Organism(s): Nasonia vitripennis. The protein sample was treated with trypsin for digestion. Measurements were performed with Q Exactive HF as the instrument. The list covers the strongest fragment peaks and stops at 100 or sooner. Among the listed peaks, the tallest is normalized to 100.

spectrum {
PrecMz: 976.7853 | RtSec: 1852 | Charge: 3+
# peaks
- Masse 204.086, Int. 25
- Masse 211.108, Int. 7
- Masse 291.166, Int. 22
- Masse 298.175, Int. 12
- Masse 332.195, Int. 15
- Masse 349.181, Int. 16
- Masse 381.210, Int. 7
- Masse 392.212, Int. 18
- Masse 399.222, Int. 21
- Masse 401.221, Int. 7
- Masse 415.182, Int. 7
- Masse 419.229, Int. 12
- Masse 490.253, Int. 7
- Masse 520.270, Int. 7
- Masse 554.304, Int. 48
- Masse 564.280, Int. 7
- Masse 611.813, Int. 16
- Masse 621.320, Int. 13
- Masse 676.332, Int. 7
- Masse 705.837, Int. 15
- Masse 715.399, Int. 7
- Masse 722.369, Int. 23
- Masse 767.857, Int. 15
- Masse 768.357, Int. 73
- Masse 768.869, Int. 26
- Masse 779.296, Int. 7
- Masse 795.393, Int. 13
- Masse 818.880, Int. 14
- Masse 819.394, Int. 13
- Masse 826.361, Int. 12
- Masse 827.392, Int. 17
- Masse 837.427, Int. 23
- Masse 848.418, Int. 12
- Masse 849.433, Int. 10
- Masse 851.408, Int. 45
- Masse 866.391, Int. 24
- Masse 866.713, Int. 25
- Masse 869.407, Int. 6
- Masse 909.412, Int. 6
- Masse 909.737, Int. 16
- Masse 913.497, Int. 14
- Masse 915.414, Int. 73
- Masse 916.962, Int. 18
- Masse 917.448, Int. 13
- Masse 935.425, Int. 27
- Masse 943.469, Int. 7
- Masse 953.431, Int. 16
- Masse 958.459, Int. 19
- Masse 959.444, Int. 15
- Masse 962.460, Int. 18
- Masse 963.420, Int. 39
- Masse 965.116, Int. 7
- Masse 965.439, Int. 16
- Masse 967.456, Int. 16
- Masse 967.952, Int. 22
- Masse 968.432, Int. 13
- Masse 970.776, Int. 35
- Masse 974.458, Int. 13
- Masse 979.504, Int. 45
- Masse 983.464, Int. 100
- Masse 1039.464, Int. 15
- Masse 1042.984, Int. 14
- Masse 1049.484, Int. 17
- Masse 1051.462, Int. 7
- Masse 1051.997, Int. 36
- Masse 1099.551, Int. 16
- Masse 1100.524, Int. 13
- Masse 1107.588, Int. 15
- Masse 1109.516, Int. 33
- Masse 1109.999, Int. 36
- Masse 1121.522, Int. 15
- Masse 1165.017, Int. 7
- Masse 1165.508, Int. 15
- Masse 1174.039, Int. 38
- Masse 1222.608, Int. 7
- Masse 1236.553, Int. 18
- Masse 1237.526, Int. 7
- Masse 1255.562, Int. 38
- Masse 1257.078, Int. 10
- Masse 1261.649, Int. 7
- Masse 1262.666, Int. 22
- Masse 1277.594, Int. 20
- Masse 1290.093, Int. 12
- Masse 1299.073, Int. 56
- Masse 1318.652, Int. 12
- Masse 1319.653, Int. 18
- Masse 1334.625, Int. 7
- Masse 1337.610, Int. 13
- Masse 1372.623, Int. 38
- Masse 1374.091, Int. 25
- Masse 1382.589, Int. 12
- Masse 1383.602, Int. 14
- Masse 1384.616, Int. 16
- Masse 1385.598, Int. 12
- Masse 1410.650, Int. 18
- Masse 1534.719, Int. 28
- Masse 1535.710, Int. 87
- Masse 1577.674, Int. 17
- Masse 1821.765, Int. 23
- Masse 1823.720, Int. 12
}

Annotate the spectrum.
291.166 y3 | 392.212 y4 | 520.270 y5 | 621.320 y6 | 722.369 y7 | 851.408 y8 | 979.504 y9 | 490.253 y9 2+ | 1107.588 y10 | 554.304 y10 2+ | 1222.608 y11 | 611.813 y11 2+ | 676.332 y12 2+ | 983.464 y18 2+ | 1051.997 y19 2+ | 1109.516 y20 2+ | 1174.039 y21 2+ | 1255.562 y22 2+ | 1299.073 y23 2+ | 866.391 y23 3+ | 1372.623 y24 2+ | 915.414 y24 3+ | 332.195 b3 | 419.229 b4 | 826.361 b7 | 963.420 b8 | 1577.674 b14 | 1821.765 b16 | 1039.464 b18 2+ | 962.460 y9-NH3 | 1334.625 y12-NH3 | 1534.719 y14-NH3 | 767.857 y14-NH3 2+ | 974.458 y18-H2O 2+ | 1042.984 y19-H2O 2+ | 1165.017 y21-H2O 2+ | 1165.508 y21-NH3 2+ | 1290.093 y23-H2O 2+ | 401.221 b4-H2O | 564.280 b5-H2O | 1382.589 b25-H2O 2+ | 935.425 a8 | 970.776 parent-H2O 3+ | 415.182 internal PSET

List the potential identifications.
ALFSYEDHPSETAEEDKKETTQTGSK (confident, 99%)